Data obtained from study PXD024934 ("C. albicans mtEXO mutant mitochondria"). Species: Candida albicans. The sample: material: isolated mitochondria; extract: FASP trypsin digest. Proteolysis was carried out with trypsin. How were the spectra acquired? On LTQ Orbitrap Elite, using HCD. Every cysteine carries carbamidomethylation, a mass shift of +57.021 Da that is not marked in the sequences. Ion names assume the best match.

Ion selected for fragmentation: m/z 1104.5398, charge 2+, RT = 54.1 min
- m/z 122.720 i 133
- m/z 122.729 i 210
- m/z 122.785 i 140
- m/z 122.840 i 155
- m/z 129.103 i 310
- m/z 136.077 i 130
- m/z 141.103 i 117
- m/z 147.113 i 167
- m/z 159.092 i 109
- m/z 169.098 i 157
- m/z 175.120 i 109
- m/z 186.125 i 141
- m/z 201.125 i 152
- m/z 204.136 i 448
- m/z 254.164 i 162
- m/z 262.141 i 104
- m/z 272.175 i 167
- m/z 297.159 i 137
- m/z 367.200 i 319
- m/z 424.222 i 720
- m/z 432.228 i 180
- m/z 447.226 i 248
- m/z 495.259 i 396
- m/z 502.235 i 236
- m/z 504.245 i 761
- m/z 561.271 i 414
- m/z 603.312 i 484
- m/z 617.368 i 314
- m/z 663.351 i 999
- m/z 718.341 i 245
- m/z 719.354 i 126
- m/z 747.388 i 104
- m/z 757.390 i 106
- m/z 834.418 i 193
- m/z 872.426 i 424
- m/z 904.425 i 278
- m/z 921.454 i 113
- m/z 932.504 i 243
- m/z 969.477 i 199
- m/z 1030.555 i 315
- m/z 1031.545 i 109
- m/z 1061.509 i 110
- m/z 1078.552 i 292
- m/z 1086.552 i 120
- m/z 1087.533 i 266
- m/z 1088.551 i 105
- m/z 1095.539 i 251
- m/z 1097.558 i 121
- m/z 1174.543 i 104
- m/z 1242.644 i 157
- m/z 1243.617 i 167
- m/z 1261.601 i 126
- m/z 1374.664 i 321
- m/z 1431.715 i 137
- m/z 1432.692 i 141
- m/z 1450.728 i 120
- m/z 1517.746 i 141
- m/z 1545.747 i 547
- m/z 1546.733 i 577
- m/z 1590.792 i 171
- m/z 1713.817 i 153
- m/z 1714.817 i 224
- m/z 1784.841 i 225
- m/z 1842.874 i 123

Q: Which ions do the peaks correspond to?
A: 129.10 [y1-H2O], 136.08 [immonium Y], 141.10 [internal PA-CO], 147.11 [y1], 169.10 [internal PA], 186.13 [y2-H2O], 201.13 [internal SI], 204.14 [y2], 254.16 [b2], 297.16 [internal PAAG], 367.20 [y3], 424.22 [y4], 495.26 [y5], 663.35 [y7], 757.39 [b7], 834.42 [y9], 872.43 [b8], 921.45 [b20++], 1087.53 [b11], 1095.54 [precursor-H2O++], 1174.54 [b12], 1261.60 [b13], 1374.66 [b14], 1431.72 [b15], 1517.75 [a16], 1545.75 [b16], 1713.82 [b18], 1714.82 [b18 iso1], 1784.84 [b19]

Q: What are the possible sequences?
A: RPAPYTADTGGSSIGNPAAGYGK [99%]

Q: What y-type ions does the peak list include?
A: y1, y2, y3, y4, y5, y7 and y9.

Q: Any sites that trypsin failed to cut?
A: No site was missed.

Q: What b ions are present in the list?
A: b2, b7, b8, b11, b12, b13, b14, b15, b16, b18, b19 and b20.